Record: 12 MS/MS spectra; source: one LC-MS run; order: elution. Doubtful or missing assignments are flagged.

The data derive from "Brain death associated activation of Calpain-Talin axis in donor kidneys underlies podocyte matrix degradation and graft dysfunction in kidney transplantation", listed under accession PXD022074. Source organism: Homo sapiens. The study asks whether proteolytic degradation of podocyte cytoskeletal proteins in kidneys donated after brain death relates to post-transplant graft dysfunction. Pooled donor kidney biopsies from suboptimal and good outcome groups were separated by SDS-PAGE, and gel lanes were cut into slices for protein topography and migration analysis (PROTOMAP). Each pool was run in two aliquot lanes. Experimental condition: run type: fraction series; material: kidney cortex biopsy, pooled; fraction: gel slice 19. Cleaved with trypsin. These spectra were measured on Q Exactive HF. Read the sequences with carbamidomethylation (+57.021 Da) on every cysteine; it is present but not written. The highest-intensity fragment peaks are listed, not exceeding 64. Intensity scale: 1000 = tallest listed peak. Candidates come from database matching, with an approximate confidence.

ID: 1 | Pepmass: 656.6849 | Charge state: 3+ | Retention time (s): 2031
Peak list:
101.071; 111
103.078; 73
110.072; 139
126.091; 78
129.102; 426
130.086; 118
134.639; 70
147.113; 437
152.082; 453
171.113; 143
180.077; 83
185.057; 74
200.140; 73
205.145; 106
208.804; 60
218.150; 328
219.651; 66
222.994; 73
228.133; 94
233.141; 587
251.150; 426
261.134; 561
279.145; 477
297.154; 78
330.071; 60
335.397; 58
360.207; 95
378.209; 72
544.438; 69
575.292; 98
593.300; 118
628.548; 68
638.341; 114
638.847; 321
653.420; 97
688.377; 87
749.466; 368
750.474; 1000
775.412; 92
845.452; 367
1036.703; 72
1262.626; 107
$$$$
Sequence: [Acetyl]-HVVQSISTQQEKETIAK (0.40); else something unlisted (0.60)
Interpreted peaks: 147.113 y1+; 218.150 y2+; 688.377 y12++; 845.452 y15++; 180.077 b1+; 279.145 b2+; 378.209 b3+; 593.300 b5+; 297.154 b5++; 129.102 y1-H2O+; 130.086 y1-NH3+; 200.140 y2-H2O+; 261.134 b2-H2O+; 360.207 b3-H2O+; 575.292 b5-H2O+; 775.412 b7-H2O+; 152.082 a1+; 251.150 a2+; 228.133 int VQ; 101.071 imm. Q; 110.072 imm. H

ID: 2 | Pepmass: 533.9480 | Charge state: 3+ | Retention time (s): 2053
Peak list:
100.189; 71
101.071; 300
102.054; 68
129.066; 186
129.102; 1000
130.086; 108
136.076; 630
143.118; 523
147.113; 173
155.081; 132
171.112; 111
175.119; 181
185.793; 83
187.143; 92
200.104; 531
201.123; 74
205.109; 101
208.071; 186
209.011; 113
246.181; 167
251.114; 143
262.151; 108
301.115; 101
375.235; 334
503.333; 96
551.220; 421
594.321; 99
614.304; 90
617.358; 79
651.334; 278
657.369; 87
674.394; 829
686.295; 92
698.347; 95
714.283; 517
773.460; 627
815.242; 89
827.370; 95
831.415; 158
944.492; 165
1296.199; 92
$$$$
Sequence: [Delta:H(2)C(2)]-SHGQDYLVGNKLSR (0.80); else something unlisted (0.20)
Interpreted peaks: 175.119 y1+; 262.151 y2+; 375.235 y3+; 503.333 y4+; 674.394 y6+; 773.460 y7+; 251.114 b2+; 551.220 b5+; 714.283 b6+; 827.370 b7+; 657.369 y6-NH3+; 201.123 int LS; 301.115 int GQD; 101.071 imm. Q; 136.076 imm. Y

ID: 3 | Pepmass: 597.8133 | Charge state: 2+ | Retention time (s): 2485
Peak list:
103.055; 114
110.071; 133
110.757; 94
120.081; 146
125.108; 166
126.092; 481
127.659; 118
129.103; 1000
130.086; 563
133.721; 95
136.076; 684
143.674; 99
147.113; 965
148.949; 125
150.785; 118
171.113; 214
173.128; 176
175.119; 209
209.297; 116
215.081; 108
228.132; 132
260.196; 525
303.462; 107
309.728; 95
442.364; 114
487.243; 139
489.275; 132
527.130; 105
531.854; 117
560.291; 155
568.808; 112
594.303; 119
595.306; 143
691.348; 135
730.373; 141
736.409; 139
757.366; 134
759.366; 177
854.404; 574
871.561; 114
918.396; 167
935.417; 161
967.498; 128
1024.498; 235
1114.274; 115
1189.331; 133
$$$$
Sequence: [Acetyl]-KGLYMANDLK (0.90)
Chemical formula: C53H87N13O16S; Calculated monoisotopic mass: 1193.6114 Da; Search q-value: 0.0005; Source protein: Glutathione S-transferase kappa 1 (GSTK1, Q9Y2Q3); Residues: 62-71; Organism: Homo sapiens; Order taken from the database: M5-A6, N7-D8
Interpreted peaks: 147.113 y1+; 260.196 y2+; 489.275 y4+; 691.348 y6+; 854.404 y7+; 967.498 y8+; 1024.498 y9+; 171.113 b1+; 228.132 b2+; 935.417 b8+; 129.103 y1-H2O+; 130.086 y1-NH3+; 918.396 b8-NH3+; 136.076 imm. Y

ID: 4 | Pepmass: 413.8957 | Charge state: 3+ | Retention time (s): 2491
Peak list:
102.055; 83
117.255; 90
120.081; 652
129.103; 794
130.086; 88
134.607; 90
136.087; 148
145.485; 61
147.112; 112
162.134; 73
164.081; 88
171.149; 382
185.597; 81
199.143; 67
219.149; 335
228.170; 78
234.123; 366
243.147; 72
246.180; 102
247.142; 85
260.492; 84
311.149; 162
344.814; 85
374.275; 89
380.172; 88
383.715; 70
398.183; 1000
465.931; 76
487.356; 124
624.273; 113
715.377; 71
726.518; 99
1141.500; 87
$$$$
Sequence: [Delta:H(2)C(2)]-HFSPEELKVK (0.85); else something unlisted (0.15)
Calculated monoisotopic mass: 1238.6659 Da; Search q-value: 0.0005; Source protein: Alpha-crystallin B chain (CRYAB, P02511); Residues: 83-92; Organism: Homo sapiens; Order taken from the database: P4-E5
Interpreted peaks: 147.112 y1+; 246.180 y2+; 374.275 y3+; 487.356 y4+; 164.081 b1+; 311.149 b2+; 398.183 b3+; 624.273 b5+; 129.103 y1-H2O+; 130.086 y1-NH3+; 228.170 y2-H2O+; 380.172 b3-H2O+; 136.087 a1+; 102.055 imm. E; 120.081 imm. F

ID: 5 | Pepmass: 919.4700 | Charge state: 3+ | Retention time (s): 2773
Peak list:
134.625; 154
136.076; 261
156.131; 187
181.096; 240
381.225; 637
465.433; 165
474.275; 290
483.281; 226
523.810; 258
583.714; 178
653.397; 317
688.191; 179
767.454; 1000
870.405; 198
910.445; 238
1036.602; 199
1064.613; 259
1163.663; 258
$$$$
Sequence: IRVNAVNPTVVM[Oxidation]TSMGQATWSDPHK with an M+1 precursor (0.45); else IRVNAVNPTVVMTSM[Oxidation]GQATWSDPHK with an M+1 precursor (0.40); else something unlisted (0.15)
Source protein: L-xylulose reductase (DCXR, Q7Z4W1); Residues: 172-196; Organism: Homo sapiens
Interpreted peaks for the first candidate: 381.225 y3+; 870.405 y7+; 653.397 b6+; 767.454 b7+; 483.281 b9++; 1064.613 b10+; 474.275 b9-H2O++; 523.810 b10-H2O++

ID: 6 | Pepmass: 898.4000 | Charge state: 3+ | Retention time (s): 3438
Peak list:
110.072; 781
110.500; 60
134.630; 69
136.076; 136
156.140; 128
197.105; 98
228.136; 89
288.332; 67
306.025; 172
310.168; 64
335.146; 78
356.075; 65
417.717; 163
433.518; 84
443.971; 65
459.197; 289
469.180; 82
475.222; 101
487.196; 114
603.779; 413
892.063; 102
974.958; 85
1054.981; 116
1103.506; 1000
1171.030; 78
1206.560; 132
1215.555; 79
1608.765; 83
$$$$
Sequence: DFSHPCTWQVLDGAEDTLRECR with an M+1 precursor (0.90)
Chemical formula: C113H170N34O39S2; Calculated monoisotopic mass: 2691.1806 Da; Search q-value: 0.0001; Source protein: Haloacid dehalogenase-like hydrolase domain-containing protein 3 (HDHD3, Q9BSH5); Residues: 104-125; Organism: Homo sapiens; Order taken from the database: D1-F2, S3-H4, T7-D12, G13-E15, T17-E20, C21-R22
Interpreted peaks: 335.146 y2+; 417.717 y6++; 475.222 y7++; 1206.560 y10+; 603.779 y10++; 974.958 y16++; 1054.981 y17++; 1103.506 y18++; 1215.555 y20++; 487.196 b4+; 469.180 b4-H2O+; 1171.030 b20-NH3++; 459.197 a4+; 892.063 precursor-H2O+++; 228.136 int QV; 110.072 imm. H

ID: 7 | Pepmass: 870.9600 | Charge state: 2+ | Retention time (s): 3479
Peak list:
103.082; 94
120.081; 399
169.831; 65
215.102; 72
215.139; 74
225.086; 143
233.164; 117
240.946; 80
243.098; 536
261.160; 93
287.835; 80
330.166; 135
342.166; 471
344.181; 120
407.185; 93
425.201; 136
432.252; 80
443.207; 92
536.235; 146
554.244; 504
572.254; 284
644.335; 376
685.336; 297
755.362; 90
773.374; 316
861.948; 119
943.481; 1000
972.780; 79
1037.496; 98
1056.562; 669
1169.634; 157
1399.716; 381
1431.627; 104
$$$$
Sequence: [Acetyl]-EAVTEILGIEPDREK (0.90)
Chemical formula: C75H125N19O28; Calculated monoisotopic mass: 1739.8941 Da; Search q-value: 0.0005; Source protein: Translin (TSN, Q15631); Residues: 117-131; Organism: Homo sapiens; Order taken from the database: E1-A2, G8-I9, P11-D12, R13-K15
Interpreted peaks: 432.252 y3+; 644.335 y5+; 773.374 y6+; 943.481 y8+; 1056.562 y9+; 1169.634 y10+; 1399.716 y12+; 243.098 b2+; 342.166 b3+; 443.207 b4+; 572.254 b5+; 685.336 b6+; 755.362 y6-H2O+; 225.086 b2-H2O+; 425.201 b4-H2O+; 554.244 b5-H2O+; 215.102 a2+; 861.948 precursor-H2O++; 330.166 int VTE; 344.181 int TEI

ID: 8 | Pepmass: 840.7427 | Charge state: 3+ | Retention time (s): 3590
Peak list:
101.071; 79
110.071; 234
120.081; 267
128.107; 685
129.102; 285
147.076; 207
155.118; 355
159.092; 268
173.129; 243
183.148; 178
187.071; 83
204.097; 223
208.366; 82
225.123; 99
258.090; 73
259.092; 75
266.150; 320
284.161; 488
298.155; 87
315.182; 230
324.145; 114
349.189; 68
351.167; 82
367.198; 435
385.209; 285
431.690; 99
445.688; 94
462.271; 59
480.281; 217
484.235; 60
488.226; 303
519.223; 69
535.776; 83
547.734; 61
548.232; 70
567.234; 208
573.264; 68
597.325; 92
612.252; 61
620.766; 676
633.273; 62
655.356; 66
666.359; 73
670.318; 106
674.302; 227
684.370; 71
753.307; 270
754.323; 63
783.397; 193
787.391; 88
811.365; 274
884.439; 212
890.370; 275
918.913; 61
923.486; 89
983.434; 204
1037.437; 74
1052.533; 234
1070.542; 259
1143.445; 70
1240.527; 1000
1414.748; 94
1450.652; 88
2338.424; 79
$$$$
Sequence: [Acetyl]-LQTIWKEEPIPCTAHWHFGQ (0.85); else something unlisted (0.15)
Chemical formula: C117H166N30O31S; Calculated monoisotopic mass: 2519.2056 Da; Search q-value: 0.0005; Source protein: Ribosyldihydronicotinamide dehydrogenase [quinone] (NQO2, P16083); Residues: 212-231; Organism: Homo sapiens; Order taken from the database: L1-Q2, I4-W5, K6-E8, P9-I10, P11-C12, T13-A14
Interpreted peaks: 147.076 y1+; 204.097 y2+; 351.167 y3+; 488.226 y4+; 674.302 y5+; 811.365 y6+; 983.434 y8+; 1240.527 y10+; 620.766 y10++; 1450.652 y12+; 918.913 y15++; 284.161 b2+; 385.209 b3+; 684.370 b5+; 1070.542 b8+; 535.776 b8++; 187.071 y2-NH3+; 612.252 y10-NH3++; 266.150 b2-H2O+; 367.198 b3-H2O+; 480.281 b4-H2O+; 666.359 b5-H2O+; 923.486 b7-H2O+; 1052.533 b8-H2O+; 128.107 a1+; 258.090 int PC; 259.092 int EE; 315.182 int WK; 324.145 int HW; 484.235 int KEEP; 567.234 int PCTAH; 573.264 int WKEE; 753.307 int PCTAHW; 101.071 imm. Q; 110.071 imm. H; 120.081 imm. F; 159.092 imm. W

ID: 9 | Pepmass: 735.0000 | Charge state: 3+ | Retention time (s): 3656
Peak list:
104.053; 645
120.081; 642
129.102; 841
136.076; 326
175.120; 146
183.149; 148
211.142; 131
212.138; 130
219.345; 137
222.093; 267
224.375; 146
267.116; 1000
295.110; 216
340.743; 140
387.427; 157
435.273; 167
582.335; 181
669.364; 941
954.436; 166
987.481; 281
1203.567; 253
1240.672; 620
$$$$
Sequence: MYTSCVEKTDFEEFFLR with an M+1 precursor (0.90)
Chemical formula: C99H144N22O31S2; Calculated monoisotopic mass: 2200.9809 Da; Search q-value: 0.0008; Source protein: Ubiquinol-cytochrome c reductase complex assembly factor 1 (UQCC1, Q9NVA1); Residues: 120-136; Organism: Homo sapiens; Order taken from the database: M1-Y2, T3-K8, T9-D10, F11-E13, F15-L16
Interpreted peaks: 175.120 y1+; 435.273 y3+; 582.335 y4+; 987.481 y7+; 1203.567 y9+; 954.436 y15++; 295.110 b2+; 267.116 a2+; 104.053 imm. M; 120.081 imm. F; 136.076 imm. Y

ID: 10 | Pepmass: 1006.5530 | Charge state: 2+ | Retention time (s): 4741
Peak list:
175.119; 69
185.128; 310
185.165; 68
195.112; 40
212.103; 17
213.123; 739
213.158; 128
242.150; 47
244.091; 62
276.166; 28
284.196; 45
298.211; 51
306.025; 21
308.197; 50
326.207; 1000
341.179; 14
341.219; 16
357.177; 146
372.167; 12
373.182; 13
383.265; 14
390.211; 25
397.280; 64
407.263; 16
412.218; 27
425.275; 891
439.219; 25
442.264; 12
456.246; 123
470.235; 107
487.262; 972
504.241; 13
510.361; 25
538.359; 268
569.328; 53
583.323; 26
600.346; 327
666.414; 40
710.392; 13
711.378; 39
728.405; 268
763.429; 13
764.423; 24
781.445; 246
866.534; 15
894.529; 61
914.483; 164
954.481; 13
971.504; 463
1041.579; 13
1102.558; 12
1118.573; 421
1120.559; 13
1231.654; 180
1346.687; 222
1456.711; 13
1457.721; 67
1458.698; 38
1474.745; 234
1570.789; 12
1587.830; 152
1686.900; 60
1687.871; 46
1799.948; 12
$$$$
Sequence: [Acetyl]-AVIVIQDIFGWQLPNTR (0.85); else something unlisted (0.15)
Chemical formula: C94H146N24O25; Calculated monoisotopic mass: 2011.0891 Da; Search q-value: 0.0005; Source protein: Carboxymethylenebutenolidase homolog (CMBL, Q96DG6); Residues: 44-60; Organism: Homo sapiens; Order taken from the database: A1-V2
Interpreted peaks: 175.119 y1+; 276.166 y2+; 390.211 y3+; 487.262 y4+; 600.346 y5+; 728.405 y6+; 914.483 y7+; 971.504 y8+; 1118.573 y9+; 1231.654 y10+; 1346.687 y11+; 1474.745 y12+; 1587.830 y13+; 1686.900 y14+; 213.123 b2+; 326.207 b3+; 425.275 b4+; 538.359 b5+; 666.414 b6+; 781.445 b7+; 894.529 b8+; 373.182 y3-NH3+; 470.235 y4-NH3+; 583.323 y5-NH3+; 710.392 y6-H2O+; 711.378 y6-NH3+; 954.481 y8-NH3+; 1457.721 y12-NH3+; 1570.789 y13-NH3+; 195.112 b2-H2O+; 308.197 b3-H2O+; 407.263 b4-H2O+; 763.429 b7-H2O+; 764.423 b7-NH3+; 185.128 a2+; 298.211 a3+; 397.280 a4+; 510.361 a5+; 866.534 a8+; 185.165 int VI-CO; 212.103 int PN; 213.158 int VI; 242.150 int IQ; 244.091 int QD; 341.219 int VIQ; 357.177 int IQD; 372.167 int GWQ; 456.246 int VIQD; 504.241 int QDIF

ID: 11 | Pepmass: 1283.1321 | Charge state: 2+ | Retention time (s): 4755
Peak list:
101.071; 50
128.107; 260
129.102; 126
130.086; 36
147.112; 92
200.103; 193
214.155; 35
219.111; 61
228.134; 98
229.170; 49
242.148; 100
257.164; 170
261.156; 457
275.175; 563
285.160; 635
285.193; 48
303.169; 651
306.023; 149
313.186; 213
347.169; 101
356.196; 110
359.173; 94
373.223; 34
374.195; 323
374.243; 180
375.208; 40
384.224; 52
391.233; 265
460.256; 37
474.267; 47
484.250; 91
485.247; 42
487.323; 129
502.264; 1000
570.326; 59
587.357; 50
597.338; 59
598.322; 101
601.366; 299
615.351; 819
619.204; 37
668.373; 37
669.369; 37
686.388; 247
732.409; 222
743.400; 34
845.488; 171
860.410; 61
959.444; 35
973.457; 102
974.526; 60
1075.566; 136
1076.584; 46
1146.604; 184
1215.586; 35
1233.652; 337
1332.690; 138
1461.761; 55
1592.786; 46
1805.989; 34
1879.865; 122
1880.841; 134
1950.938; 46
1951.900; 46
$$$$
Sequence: [Acetyl]-LFAQLAGDDMEVSATELMNILNK (0.50); else something unlisted (0.50)
Interpreted peaks: 147.112 y1+; 261.156 y2+; 374.243 y3+; 487.323 y4+; 601.366 y5+; 732.409 y6+; 845.488 y7+; 974.526 y8+; 1075.566 y9+; 1146.604 y10+; 1233.652 y11+; 1461.761 y13+; 1592.786 y14+; 1879.865 y17+; 1950.938 y18+; 303.169 b2+; 502.264 b4+; 615.351 b5+; 686.388 b6+; 743.400 b7+; 973.457 b9+; 129.102 y1-H2O+; 130.086 y1-NH3+; 285.160 b2-H2O+; 356.196 b3-H2O+; 484.250 b4-H2O+; 485.247 b4-NH3+; 597.338 b5-H2O+; 598.322 b5-NH3+; 668.373 b6-H2O+; 669.369 b6-NH3+; 128.107 a1+; 275.175 a2+; 474.267 a4+; 587.357 a5+; 200.103 int AQ; 214.155 int QL-CO; 219.111 int FA; 228.134 int NI; 242.148 int QL; 313.186 int AQL; 347.169 int FAQ; 359.173 int LMN; 384.224 int AQLA; 460.256 int FAQL; 101.071 imm. Q

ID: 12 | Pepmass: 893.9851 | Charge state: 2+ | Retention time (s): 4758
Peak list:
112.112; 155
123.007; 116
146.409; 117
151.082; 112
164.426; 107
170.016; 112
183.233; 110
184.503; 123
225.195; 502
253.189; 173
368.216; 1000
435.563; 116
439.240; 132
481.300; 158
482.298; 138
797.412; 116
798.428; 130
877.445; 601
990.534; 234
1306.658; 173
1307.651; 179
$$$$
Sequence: [Delta:H(2)C(2)]-ILDIANMLGLSNTVMR (0.40); else something unlisted (0.60)
Interpreted peaks: 877.445 y8+; 439.240 y8++; 990.534 y9+; 1306.658 y12+; 253.189 b2+; 368.216 b3+; 481.300 b4+; 797.412 b7+; 112.112 a1+; 225.195 a2+; 1307.651 y12+ isotope